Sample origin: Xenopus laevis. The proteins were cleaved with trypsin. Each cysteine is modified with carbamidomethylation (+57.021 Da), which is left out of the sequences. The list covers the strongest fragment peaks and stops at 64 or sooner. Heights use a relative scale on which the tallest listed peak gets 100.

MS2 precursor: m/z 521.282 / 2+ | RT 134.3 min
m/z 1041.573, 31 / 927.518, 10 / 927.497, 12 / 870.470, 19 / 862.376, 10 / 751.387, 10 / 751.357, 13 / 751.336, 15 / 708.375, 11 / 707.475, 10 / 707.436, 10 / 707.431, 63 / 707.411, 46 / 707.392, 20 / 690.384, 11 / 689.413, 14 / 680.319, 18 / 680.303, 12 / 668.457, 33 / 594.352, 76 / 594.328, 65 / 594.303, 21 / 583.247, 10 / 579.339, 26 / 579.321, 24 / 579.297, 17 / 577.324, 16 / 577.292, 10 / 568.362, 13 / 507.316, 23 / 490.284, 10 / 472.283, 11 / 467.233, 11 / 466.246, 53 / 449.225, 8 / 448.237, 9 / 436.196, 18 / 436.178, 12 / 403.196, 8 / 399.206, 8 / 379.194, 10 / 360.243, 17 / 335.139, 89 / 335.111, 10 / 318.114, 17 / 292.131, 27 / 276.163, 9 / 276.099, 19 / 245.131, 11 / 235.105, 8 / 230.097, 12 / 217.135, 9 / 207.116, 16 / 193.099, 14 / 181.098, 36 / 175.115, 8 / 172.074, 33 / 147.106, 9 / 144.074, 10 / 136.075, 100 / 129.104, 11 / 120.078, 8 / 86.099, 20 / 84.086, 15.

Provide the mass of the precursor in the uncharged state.
1040.549 Da, obtained as 2 × (m/z − 1.00728).

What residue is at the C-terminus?
Lysine, i.e. K.

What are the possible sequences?
NGYLSFGRK
P(correct): 0.99

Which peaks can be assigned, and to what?
immonium L/I 86.099
immonium F 120.078
y(1)-H2O 129.104
immonium Y 136.075
a(2) 144.074
b(2) 172.074
int. SFG 292.131
b(3)-NH3 318.114
b(3) 335.139
y(3) 360.243
b(4) 448.237
y(4)-NH3 490.284
y(4) 507.316
y(5)-NH3 577.324
y(5) 594.328
y(6)-H2O 689.413
y(6)-NH3 690.384
y(6) 707.411
y(7) 870.470
y(8) 927.497
prec 1041.573

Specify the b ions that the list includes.
b2, b3 and b4.

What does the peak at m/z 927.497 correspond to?
The annotation at m/z 927.497 is y(8), which stands for the last 8 residues (GYLSFGRK), charge 1+.

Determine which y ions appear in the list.
y3, y4, y5, y6, y7 and y8.

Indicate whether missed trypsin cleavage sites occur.
Count: 1. Location: after R8.